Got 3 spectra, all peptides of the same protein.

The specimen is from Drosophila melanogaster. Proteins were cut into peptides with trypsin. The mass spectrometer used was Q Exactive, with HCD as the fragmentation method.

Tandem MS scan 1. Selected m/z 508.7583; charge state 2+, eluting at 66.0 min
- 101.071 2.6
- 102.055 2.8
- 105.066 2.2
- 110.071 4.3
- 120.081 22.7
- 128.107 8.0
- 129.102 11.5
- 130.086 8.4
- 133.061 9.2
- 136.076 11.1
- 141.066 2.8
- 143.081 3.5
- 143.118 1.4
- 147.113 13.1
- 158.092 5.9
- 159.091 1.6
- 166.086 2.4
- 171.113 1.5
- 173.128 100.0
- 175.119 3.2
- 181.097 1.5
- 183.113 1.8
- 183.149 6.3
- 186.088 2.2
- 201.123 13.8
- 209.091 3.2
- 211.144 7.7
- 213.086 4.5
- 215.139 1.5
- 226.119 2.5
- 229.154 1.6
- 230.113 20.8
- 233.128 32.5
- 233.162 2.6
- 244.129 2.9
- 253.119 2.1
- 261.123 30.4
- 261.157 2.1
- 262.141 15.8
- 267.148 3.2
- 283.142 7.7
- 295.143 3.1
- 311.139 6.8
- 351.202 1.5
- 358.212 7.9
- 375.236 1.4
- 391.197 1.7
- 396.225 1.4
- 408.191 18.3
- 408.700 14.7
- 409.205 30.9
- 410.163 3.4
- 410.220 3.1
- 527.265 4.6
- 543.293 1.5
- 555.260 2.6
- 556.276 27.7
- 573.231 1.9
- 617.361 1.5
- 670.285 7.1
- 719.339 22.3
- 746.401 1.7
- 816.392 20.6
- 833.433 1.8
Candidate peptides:
#1 SIPYFFDK	almost certain
Fragment annotation: y1 = 147.113, y2 = 262.141, y3 = 409.205, y4 = 556.276, y5 = 719.339, y6 = 816.392, y6²⁺ = 408.700, b2 = 201.123, y1-H2O = 129.102, y1-NH3 = 130.086, y2-H2O = 244.129, y3-H2O = 391.197, b2-H2O = 183.113, a2 = 173.128, int. IP-CO = 183.149, int. IP = 211.144, int. PY-CO = 233.128, int. PY = 261.123, int. FF-CO = 267.148, int. YF-CO = 283.142, int. FF = 295.143, int. YF = 311.139, int. PYF = 408.191, int. PYFF = 555.260, int. YFFD = 573.231, int. PYFFD = 670.285, Imm-F = 120.081, Imm-Y = 136.076

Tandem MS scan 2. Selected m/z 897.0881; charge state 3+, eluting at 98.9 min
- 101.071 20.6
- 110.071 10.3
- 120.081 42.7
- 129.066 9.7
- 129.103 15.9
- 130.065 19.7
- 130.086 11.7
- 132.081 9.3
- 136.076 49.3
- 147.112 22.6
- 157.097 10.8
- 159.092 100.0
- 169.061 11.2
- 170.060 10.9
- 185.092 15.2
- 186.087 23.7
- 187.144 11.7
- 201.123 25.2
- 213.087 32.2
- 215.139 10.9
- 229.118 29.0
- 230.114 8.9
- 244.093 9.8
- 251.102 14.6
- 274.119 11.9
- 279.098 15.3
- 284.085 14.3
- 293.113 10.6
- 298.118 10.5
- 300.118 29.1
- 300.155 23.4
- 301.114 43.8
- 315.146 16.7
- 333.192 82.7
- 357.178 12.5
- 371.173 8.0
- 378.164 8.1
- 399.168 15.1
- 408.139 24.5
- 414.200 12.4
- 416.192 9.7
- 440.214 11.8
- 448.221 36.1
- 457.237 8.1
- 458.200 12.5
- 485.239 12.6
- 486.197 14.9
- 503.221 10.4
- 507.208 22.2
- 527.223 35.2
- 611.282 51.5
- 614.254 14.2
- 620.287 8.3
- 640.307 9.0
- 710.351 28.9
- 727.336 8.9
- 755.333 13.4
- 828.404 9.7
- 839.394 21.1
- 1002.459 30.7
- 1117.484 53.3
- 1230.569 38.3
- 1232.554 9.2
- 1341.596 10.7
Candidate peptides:
#1 GQDLAFTLSPDWQIDYEVYDWK	almost certain
Fragment annotation: y1 = 147.112, y2 = 333.192, y3 = 448.221, y4 = 611.282, y5 = 710.351, y6 = 839.394, y7 = 1002.459, y8 = 1117.484, y9 = 1230.569, b2 = 186.087, b3 = 301.114, b4 = 414.200, b5 = 485.239, y1-H2O = 129.103, y1-NH3 = 130.086, y10-NH3 = 1341.596, b2-NH3 = 169.061, b3-NH3 = 284.085, a5 = 457.237, int. SP-CO = 157.097, int. SP = 185.092, int. TL-CO = 187.144, int. LS = 201.123, int. PD = 213.087, int. TL = 215.139, int. DL = 229.118, int. QD = 244.093, int. DY-CO = 251.102, int. DY = 279.098, int. YE = 293.113, int. SPD = 300.118, int. DLA = 300.155, int. WQ = 315.146, int. QDL = 357.178, int. VYD = 378.164, int. PDW = 399.168, int. DYE = 408.139, int. SPDW = 486.197, int. DYEV = 507.208, int. PDWQ = 527.223, int. PDWQI = 640.307, int. PDWQID = 755.333, Imm-Q = 101.071, Imm-F = 120.081, Imm-Y = 136.076, Imm-W = 159.092

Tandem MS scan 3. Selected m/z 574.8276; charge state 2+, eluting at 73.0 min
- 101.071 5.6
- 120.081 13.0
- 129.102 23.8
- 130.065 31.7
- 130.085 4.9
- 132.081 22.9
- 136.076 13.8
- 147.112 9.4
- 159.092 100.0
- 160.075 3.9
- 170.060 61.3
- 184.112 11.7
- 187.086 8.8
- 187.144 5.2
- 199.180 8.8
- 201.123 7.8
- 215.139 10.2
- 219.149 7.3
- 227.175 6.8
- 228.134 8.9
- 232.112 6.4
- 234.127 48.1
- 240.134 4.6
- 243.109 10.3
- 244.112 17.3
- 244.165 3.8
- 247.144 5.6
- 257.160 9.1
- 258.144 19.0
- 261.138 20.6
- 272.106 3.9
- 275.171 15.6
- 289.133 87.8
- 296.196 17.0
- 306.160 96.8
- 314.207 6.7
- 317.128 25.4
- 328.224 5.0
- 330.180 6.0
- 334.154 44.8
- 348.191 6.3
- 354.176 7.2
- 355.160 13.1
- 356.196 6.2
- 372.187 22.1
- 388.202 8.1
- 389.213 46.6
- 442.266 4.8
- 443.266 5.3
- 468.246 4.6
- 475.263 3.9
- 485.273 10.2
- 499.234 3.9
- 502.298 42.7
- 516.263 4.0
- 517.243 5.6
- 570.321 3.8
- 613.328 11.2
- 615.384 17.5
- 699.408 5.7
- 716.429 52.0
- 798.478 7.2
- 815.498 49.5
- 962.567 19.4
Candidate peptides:
#1 WFVTILNQK	almost certain
Fragment annotation: y1 = 147.112, y2 = 275.171, y3 = 389.213, y4 = 502.298, y5 = 615.384, y6 = 716.429, y7 = 815.498, y8 = 962.567, b2 = 334.154, y1-H2O = 129.102, y1-NH3 = 130.085, y2-H2O = 257.160, y2-NH3 = 258.144, y3-NH3 = 372.187, y4-NH3 = 485.273, y6-NH3 = 699.408, y7-NH3 = 798.478, b4-H2O = 516.263, a2 = 306.160, int. TI-CO = 187.144, int. IL-CO = 199.180, int. VT = 201.123, int. TI = 215.139, int. FV-CO = 219.149, int. IL = 227.175, int. LN = 228.134, int. NQ = 243.109, int. FV = 247.144, int. VTI-H2O = 296.196, int. VTI = 314.207, int. TIL = 328.224, int. FVT-H2O = 330.180, int. FVT = 348.191, int. TILN = 442.266, Imm-Q = 101.071, Imm-F = 120.081, Imm-W = 159.092

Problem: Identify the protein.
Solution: Elongation factor 1-gamma (eEF1gamma, Q9NJH0).

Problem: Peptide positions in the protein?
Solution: WFVTILNQK (186-194), SIPYFFDK (301-308), GQDLAFTLSPDWQIDYEVYDWK (374-395).

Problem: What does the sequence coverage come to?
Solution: The sequence coverage is 39 of 431 residues, equal to 9%.